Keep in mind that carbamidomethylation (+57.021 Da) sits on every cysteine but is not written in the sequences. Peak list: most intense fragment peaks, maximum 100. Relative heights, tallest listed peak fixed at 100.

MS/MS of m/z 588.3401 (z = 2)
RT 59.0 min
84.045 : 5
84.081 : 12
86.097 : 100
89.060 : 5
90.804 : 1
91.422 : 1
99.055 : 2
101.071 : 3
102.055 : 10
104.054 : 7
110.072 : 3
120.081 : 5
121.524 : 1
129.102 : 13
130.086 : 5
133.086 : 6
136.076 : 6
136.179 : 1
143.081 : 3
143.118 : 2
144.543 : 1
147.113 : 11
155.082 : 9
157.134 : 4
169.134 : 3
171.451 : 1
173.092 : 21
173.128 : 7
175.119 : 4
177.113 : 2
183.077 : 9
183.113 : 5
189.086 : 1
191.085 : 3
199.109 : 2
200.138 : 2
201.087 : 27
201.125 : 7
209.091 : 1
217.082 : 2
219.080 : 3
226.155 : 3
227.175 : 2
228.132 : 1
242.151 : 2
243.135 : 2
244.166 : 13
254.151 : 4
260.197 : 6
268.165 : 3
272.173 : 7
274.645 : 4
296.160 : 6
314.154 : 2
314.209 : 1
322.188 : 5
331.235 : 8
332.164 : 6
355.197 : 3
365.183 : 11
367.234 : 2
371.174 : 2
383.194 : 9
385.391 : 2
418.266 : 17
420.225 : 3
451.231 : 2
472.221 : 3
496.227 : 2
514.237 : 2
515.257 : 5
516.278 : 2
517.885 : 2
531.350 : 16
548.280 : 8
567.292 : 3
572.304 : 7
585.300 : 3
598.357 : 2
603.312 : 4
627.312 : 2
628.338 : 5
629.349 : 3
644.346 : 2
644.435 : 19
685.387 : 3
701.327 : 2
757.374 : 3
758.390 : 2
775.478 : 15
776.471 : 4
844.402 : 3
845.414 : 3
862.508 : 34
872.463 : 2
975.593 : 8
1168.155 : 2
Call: EALSMLLSALK
Chance of being right: 99%
PTMs: none | Molecular formula: C52H94N12O16S | Calculated mass: 1174.6631 Da | Error: +2.1 ppm | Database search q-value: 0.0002 | Protein match: YqeY-like protein (ANACAC_02740, B0MGM2) | Organism: Anaerostipes caccae | Observed mass: 1174.666 Da | Order not shown by the fragments: E1-A2
Fragment assignments:
* 84.045 = imm E-H2O
* 84.081 = imm K-NH3
* 86.097 = imm L/I
* 102.055 = a1
* 104.054 = imm M
* 129.102 = y1-H2O
* 130.086 = y1-NH3
* 147.113 = y1
* 173.092 = a2
* 173.128 = internal LS-CO
* 183.077 = b2-H2O
* 183.113 = internal LS-H2O
* 191.085 = internal SM-CO
* 201.087 = b2
* 201.125 = internal LS
* 219.080 = internal SM
* 227.175 = internal LL
* 260.197 = y2
* 296.160 = b3-H2O
* 314.154 = internal LSM-H2O
* 314.209 = y3-NH3
* 331.235 = y3
* 332.164 = internal LSM
* 383.194 = b4-H2O
* 418.266 = y4
* 514.237 = b5-H2O
* 531.350 = y5
* 627.312 = b6-H2O
* 644.435 = y6
* 775.478 = y7
* 862.508 = y8
* 975.593 = y9

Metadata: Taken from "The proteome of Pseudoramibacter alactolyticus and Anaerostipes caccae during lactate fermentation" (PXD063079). Species listed for the study: Anaerostipes caccae and Pseudoramibacter alactolyticus. The sample: material: cells; time: mid-exponential phase. Proteins were proteolysed with trypsin. Data were collected with HCD fragmentation on Q Exactive.